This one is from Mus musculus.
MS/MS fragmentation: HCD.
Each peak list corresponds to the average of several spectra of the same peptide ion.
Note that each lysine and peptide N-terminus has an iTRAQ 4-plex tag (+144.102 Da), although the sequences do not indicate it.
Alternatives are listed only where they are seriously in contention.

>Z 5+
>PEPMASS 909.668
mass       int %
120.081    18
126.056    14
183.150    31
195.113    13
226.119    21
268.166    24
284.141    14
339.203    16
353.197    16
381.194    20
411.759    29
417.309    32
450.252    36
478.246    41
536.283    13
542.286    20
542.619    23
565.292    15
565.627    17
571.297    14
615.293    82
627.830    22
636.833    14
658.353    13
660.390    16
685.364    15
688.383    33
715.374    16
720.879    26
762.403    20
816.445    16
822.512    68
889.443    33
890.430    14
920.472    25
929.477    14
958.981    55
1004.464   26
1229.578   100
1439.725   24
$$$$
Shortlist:
- KPPGAT(ph)PPGTPATTSQLTAFPLGAPPPWPIPQDSSGPELGSR: 0.90
Modified residues: phosphorylation on T6
Monoisotopic mass: 4543.3032 Da
Bonds covered: 13 of 41
Stretches of unproven order: P2-T6, P7-T10, T13-Q16, L17-A24, P25-W28, P29-I30, P31-Q32, P37-R42
Assigned peaks: 120.081 = imm(F), 195.113 = internal PP, 226.119 = internal PQ, 268.166 = internal PLG, 284.141 = internal PW, 339.203 = internal IPQ, 381.194 = internal PPW, 411.759 = b6-H3PO4++, 417.309 = b1, 478.246 = internal PPPW, 615.293 = y12++, 627.830 = b10-H2O++, 636.833 = b10++, 658.353 = y6, 685.364 = b11++, 688.383 = internal PPPWPI, 715.374 = y7, 720.879 = b12++, 762.403 = b13-H2O++, 816.445 = b15-H3PO4++, 822.512 = b6-H3PO4, 889.443 = y9, 920.472 = b6, 929.477 = b16++, 958.981 = y18++, 1004.464 = y10, 1229.578 = y12, 1439.725 = y14